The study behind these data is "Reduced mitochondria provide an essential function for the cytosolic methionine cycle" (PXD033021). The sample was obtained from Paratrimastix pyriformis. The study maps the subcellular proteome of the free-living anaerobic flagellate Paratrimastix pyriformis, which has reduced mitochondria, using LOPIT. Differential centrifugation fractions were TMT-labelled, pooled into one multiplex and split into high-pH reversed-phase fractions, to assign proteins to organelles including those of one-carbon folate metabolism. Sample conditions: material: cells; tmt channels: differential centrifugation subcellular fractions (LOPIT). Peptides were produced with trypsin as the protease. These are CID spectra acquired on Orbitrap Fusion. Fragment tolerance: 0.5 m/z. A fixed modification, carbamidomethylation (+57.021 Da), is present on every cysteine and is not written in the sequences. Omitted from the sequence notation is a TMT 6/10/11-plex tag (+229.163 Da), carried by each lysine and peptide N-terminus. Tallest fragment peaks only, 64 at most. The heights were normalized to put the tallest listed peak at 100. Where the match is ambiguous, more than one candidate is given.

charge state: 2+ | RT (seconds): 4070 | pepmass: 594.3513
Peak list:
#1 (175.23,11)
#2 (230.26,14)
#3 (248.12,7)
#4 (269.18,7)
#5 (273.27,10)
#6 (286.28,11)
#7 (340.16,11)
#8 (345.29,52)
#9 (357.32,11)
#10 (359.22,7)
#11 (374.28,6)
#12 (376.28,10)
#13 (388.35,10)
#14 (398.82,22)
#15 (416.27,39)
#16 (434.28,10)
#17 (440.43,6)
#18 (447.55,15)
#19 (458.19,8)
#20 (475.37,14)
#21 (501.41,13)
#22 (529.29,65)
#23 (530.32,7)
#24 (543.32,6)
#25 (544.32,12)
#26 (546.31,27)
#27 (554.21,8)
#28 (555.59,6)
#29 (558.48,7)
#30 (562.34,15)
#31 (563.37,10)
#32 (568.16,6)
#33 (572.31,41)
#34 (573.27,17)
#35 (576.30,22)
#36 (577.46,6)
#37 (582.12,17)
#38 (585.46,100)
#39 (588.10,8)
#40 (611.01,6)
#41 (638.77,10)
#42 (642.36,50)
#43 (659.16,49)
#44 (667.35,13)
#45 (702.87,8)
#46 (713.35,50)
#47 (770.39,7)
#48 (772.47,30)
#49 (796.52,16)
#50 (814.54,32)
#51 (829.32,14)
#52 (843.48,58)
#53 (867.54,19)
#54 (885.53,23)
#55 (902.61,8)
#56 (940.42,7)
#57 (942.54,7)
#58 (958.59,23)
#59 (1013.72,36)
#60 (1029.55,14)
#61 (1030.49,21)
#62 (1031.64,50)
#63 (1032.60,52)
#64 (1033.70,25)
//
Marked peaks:
175.23 y1 +R
374.28 y3 +AQ
475.37 y4 +T
546.31 y5 +A
772.47 y7 +IL
843.48 y8 +A
345.29 b1 +D
416.27 b2 +A
529.29 b3 +I
642.36 b4 +L
713.35 b5 +A
814.54 b6 +T
885.53 b7 +A
1013.72 b8 +Q
458.19 y4-NH3
796.52 b6-H2O
867.54 b7-H2O
388.35 a2
501.41 a3
585.46 p-H2O(2+)
530.32 b3 M+1
ID: DAILATAQR, very high
Modified residues: only the fixed ones
Elemental formula: C48[13C]4H91N14[15N]O16
Mass error: +0.6 ppm
Bonds covered: 8 of 8
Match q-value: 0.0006
Organism: Paratrimastix pyriformis
Measured neutral mass: 1186.688 Da
Order taken from the database: none